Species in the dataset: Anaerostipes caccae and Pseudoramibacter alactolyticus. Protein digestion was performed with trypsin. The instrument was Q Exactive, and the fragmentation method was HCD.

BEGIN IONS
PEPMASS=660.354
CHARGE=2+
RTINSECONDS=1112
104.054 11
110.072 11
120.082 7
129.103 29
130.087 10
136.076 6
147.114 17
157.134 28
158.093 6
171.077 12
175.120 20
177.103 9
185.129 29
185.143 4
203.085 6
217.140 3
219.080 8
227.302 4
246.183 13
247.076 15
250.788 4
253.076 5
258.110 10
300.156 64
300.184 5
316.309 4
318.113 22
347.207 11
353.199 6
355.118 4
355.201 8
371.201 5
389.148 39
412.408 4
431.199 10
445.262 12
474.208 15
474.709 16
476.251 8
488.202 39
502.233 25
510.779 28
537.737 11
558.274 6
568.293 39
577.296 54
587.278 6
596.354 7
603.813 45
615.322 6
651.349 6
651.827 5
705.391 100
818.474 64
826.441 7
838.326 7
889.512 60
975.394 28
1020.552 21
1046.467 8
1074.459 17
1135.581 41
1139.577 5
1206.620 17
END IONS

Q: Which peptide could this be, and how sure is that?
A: IADMAIKTETAR
Assignment confidence: high

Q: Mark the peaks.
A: 104.054 is Imm-M | 157.134 is a2 | 158.093 is y1-NH3 | 175.120 is y1 | 185.129 is b2 | 203.085 is internal MA | 219.080 is internal DM-CO | 247.076 is internal DM | 300.156 is b3 | 318.113 is internal ADM | 347.207 is y3 | 353.199 is y6(2+) | 389.148 is internal ADMA | 431.199 is b4 | 445.262 is y8(2+) | 476.251 is y4 | 502.233 is b5 | 510.779 is y9(2+) | 568.293 is y10(2+) | 577.296 is y5 | 603.813 is y11(2+) | 615.322 is b6 | 651.349 is precursor-H2O(2+) | 705.391 is y6 | 818.474 is y7 | 889.512 is y8 | 1020.552 is y9 | 1135.581 is y10 | 1206.620 is y11

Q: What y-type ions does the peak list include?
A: y1, y3, y4, y5, y6, y7, y8, y9, y10 and y11.

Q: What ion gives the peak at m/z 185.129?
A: The ion at m/z 185.129 is b2, corresponding to the first 2 residues (IA), charge 1+.

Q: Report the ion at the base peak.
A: m/z 705.391 corresponds to y6, i.e. the last 6 residues (KTETAR), charge 1+.

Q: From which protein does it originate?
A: Acyl-CoA dehydrogenase, C-terminal domain protein (ANACAC_01346, B0MCQ4, Anaerostipes caccae), residues 283 to 294.